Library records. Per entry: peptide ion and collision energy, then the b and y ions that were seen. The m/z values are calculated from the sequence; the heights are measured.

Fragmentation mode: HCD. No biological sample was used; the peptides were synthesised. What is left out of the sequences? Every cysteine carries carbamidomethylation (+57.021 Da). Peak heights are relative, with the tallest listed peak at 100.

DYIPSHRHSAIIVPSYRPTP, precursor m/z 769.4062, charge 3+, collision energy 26
279.098 33 b2
392.182 11 b3
409.214 19 y7^2
458.748 4 y8^2
503.746 4 b8^2
582.781 19 b10^2
639.323 52 b11^2
695.865 63 b12^2
745.399 63 b13^2
817.420 81 y7
909.492 7 y16^2
916.489 15 y8
958.018 100 y17^2
1029.573 11 y9

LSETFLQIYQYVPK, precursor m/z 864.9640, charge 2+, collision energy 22
147.113 3 y1
201.123 3 b2
244.166 100 y2
330.166 2 b3
343.234 14 y3
431.214 4 b4
506.297 6 y4
578.282 7 b5
634.356 6 y5
691.366 6 b6
797.419 14 y6
819.425 5 b7
910.503 10 y7
932.509 8 b8
1038.562 16 y8
1095.572 3 b9
1151.646 12 y9
1223.631 3 b10
1298.714 6 y10
1386.694 6 b11
1399.762 3 y11
1485.762 17 b12

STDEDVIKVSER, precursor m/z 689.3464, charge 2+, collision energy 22
175.119 32 y1
189.087 14 b2
304.114 10 b3
304.162 10 y2
391.194 64 y3
433.157 14 b4
473.272 22 y8^2
490.262 52 y4
537.793 100 y9^2
548.183 42 b5
595.307 88 y10^2
618.357 76 y5
645.830 10 y11^2
647.252 42 b6
731.441 74 y6
760.336 30 b7
830.509 28 y7
945.536 40 y8
987.499 36 b9
1074.579 16 y9
1189.606 16 y10
1203.574 10 b11

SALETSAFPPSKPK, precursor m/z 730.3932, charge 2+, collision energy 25
147.113 18 y1
159.076 10 b2
244.166 32 y2
272.160 19 b3
401.203 17 b4
502.251 9 b5
530.295 8 y10^2
556.345 11 y5
594.817 15 y11^2
651.359 24 y12^2
653.398 100 y6
660.320 8 b7
800.466 27 y7
807.388 14 b8
871.504 24 y8
958.536 25 y9
1059.583 39 y10
1188.626 17 y11

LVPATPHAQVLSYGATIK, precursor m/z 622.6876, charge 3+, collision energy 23
213.160 18 b2
458.256 2 b9^2
692.883 6 y13^2
739.398 4 y7
743.407 4 y14^2
778.925 4 y15^2
827.452 100 y16^2
852.483 2 y8

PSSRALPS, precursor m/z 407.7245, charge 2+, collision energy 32
106.050 4 y1
185.092 8 b2
203.103 93 y2
250.135 4 b5^2
306.677 15 b6^2
355.203 6 b7^2
428.225 9 b4
499.262 27 b5
543.325 2 y5
612.346 82 b6
630.357 27 y6
717.389 100 y7

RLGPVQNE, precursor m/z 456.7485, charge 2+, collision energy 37
148.060 19 y1
212.637 6 b4^2
262.103 13 y2
270.192 6 b2
327.214 100 b3
424.267 15 b4
523.335 85 b5
651.394 34 b6
765.437 7 b7

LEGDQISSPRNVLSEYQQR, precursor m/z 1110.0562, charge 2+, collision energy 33
175.119 14 y1
594.299 14 y4
695.365 7 y11^2
902.969 100 y15^2
988.993 36 y17^2

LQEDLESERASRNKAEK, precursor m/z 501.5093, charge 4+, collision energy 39
147.113 100 y1
242.150 77 b2
276.155 26 y2
347.193 26 y3
353.872 3 y9^3
371.193 6 b3
416.735 1 y7^2
425.897 20 y11^3
452.254 6 y8^2
468.911 22 y12^3
472.236 3 b12^3
475.287 4 y4
506.606 55 y13^3
530.305 32 y9^2
544.948 39 y14^3
576.627 28 b15^3
587.962 25 y15^3
589.330 6 y5
594.826 12 y10^2
599.304 4 b5
619.641 30 b16^3
638.342 81 y11^2
702.863 96 y12^2
707.850 4 b12^2
759.405 74 y13^2
764.871 6 b13^2
816.919 77 y14^2
832.464 3 y7
881.440 19 y15^2
903.501 6 y8

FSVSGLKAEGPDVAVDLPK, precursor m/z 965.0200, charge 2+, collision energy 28
147.113 7 y1
235.108 2 b2
244.166 100 y2
357.250 39 y3
421.208 2 b4
472.277 21 y4
478.230 2 b5
571.345 11 y5
591.314 11 b6
594.798 6 b12^2
642.382 12 y6
644.333 13 b13^2
669.867 16 y13^2
679.851 9 b14^2
719.409 9 b7
726.409 5 y14^2
729.385 5 b15^2
741.451 14 y7
754.920 10 y15^2
786.899 20 b16^2
790.446 26 b8
798.436 26 y16^2
847.970 13 y17^2
891.486 9 y18^2
919.488 42 b9
953.530 14 y9
976.510 11 b10
1010.552 44 y10
1139.594 25 y11
1188.589 14 b12
1210.631 48 y12
1287.658 8 b13
1338.726 25 y13
1358.695 9 b14
1451.810 2 y14
1457.763 5 b15
1508.832 2 y15
1572.790 18 b16
1685.875 17 b17

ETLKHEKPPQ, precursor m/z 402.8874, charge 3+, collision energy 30
147.076 50 y1
231.098 30 b2
244.129 28 y2
305.171 5 b5^2
341.182 100 y3
368.193 86 y6^2
432.240 32 y7^2
469.277 22 y4
482.267 18 b8^2
488.782 63 y8^2
530.793 15 b9^2
539.306 15 y9^2
598.320 24 y5
735.378 33 y6

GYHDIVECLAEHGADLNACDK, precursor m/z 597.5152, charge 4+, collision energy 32
147.113 54 y1
262.140 22 y2
358.151 25 b3
422.170 45 y3
473.178 98 b4
493.208 56 y4
550.743 66 y10^2
586.262 100 b5
607.250 61 y5
615.264 11 y11^2
650.783 83 y12^2
685.330 74 b6
707.325 76 y13^2
720.334 26 y6
776.846 13 b14^2
787.340 66 y14^2
814.373 37 b7
834.360 61 b15^2
835.361 53 y7
851.862 37 y15^2
906.399 22 y8
963.420 52 y9
974.404 13 b8
1100.479 17 y10